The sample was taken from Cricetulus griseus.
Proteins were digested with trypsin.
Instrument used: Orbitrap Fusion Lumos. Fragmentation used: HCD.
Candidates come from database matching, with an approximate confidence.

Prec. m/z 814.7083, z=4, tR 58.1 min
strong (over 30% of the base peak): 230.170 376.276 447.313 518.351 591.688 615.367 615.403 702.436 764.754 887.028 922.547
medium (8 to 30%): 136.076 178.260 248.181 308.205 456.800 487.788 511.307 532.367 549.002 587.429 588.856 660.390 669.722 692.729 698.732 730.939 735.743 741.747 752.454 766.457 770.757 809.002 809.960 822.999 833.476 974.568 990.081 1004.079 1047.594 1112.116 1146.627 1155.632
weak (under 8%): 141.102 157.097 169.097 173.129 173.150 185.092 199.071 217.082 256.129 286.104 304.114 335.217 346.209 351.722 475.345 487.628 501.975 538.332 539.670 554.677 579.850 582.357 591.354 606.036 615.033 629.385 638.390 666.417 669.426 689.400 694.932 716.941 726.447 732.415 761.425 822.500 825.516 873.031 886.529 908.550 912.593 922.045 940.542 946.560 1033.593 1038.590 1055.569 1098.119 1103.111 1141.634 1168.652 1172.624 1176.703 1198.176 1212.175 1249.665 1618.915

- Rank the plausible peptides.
  [+229.1629]-K[+229.1629]GSQDK[+229.1629]EAIQAYSESLMSPAAK[+229.1629] [99%]

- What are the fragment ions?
  136.076	immonium Y
141.102	internal PA-CO
157.097	internal SP-CO
169.097	internal PA
185.092	internal SP
199.071	internal SE-H2O
217.082	internal SE
230.170	tag ion
256.129	internal SPA
286.104	internal SES-H2O
304.114	internal SES
308.205	y4^2
351.722	y5^2
376.276	y1
447.313	y2
487.628	b7^3
487.788	b5^2
511.307	b8^3
518.351	y3
549.002	b9^3
587.429	b1
591.688	b10^3
615.367	b11^3
615.403	y4
666.417	b6^2
669.722	b12^3
698.732	b13^3
702.436	y5
730.939	b7^2
741.747	b14^3
761.425	y17^3
766.457	b8^2
770.757	b15^3
822.999	b9^2
833.476	y6
887.028	b10^2
922.547	b11^2
946.560	y7
974.568	b5
1004.079	b12^2
1033.593	y8
1038.590	b13-H2O^2
1047.594	b13^2
1103.111	b14-H2O^2
1112.116	b14^2
1141.634	y17^2
1146.627	b15-H2O^2
1155.632	b15^2
1212.175	b16^2
1249.665	y10

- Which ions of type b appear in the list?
  b1, b5, b6, b7, b8, b9, b10, b11, b12, b13, b14, b15 and b16.